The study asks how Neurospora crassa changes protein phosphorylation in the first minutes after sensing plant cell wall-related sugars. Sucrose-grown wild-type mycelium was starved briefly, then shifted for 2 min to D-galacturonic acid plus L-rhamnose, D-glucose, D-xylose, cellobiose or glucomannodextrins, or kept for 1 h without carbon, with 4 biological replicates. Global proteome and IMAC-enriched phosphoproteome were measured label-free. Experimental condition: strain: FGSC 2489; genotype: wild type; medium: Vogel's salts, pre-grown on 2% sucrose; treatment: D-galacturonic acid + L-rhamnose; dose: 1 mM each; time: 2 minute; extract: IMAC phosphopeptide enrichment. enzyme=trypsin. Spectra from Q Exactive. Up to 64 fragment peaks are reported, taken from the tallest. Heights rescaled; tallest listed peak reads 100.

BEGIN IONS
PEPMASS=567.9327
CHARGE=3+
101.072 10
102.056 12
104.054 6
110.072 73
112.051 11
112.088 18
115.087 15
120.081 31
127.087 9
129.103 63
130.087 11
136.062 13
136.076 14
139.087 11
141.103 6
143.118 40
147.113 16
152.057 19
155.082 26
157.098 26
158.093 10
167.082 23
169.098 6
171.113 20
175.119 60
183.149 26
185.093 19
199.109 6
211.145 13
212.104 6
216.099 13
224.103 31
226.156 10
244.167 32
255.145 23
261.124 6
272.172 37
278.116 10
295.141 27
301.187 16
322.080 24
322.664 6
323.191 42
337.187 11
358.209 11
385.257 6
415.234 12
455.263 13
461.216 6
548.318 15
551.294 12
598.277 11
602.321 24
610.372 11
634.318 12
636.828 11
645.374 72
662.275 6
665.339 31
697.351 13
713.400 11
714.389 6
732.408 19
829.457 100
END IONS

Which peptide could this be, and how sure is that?
LPGS[+79.9663]PGM[+15.9949]HPSPYIPR, near certain

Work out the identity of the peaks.
104.054 is imm. M; 110.072 is imm. H; 112.088 is imm. R-NH3; 127.087 is int PG-CO; 136.076 is imm. Y; 155.082 is int PG; 157.098 is int PS-CO; 158.093 is y1-NH3; 167.082 is int PS-H2O; 175.119 is y1; 183.149 is a2; 185.093 is int PS; 211.145 is b2; 255.145 is y2-NH3; 261.124 is int PY; 272.172 is y2; 322.080 is int PGS[+79.9663]; 323.191 is y5²⁺; 337.187 is b4-H3PO4; 385.257 is y3; 415.234 is y7²⁺; 548.318 is y4; 602.321 is y11-CH4SO²⁺; 634.318 is y11²⁺; 645.374 is y5; 714.389 is y6-H2O; 732.408 is y6; 829.457 is y7

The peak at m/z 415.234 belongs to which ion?
The m/z 415.234 peak is y7²⁺, meaning the last 7 residues (PSPYIPR), charge 2+.

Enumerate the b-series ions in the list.
b2.